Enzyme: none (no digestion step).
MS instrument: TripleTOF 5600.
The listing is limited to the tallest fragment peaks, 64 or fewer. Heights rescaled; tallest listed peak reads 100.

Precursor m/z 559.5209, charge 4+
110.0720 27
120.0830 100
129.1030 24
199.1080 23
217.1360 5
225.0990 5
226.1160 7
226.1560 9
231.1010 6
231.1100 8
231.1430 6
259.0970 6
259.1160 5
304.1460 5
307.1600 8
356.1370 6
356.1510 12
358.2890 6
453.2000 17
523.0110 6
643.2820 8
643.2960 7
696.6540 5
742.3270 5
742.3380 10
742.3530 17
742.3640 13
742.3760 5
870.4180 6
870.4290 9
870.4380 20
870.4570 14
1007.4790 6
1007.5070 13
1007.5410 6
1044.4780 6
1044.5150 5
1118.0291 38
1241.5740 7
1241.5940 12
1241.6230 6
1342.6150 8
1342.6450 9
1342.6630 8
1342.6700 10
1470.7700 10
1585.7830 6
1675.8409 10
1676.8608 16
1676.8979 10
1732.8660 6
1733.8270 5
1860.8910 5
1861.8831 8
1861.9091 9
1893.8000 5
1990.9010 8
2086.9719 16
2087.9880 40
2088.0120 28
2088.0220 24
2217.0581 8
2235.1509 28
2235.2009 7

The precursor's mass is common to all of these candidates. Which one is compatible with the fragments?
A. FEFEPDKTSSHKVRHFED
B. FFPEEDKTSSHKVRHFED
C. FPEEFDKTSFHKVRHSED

C fits best. b and y ions matched: 7 for A, 7 for B and 14 for C.

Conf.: almost certain, 99%
Peak assignments: 110.07 immonium H, 120.08 immonium F, 217.14 a2, 356.15 b3-H2O, 643.28 y5, 696.65 y17^3, 742.35 y6, 870.44 y7, 1007.51 y8, 1044.48 y17^2, 1118.03 parent^2, 1241.59 y10, 1342.65 y11, 1470.77 y12, 1585.78 y13, 1732.87 y14, 1861.88 y15, 1990.90 y16, 2087.99 y17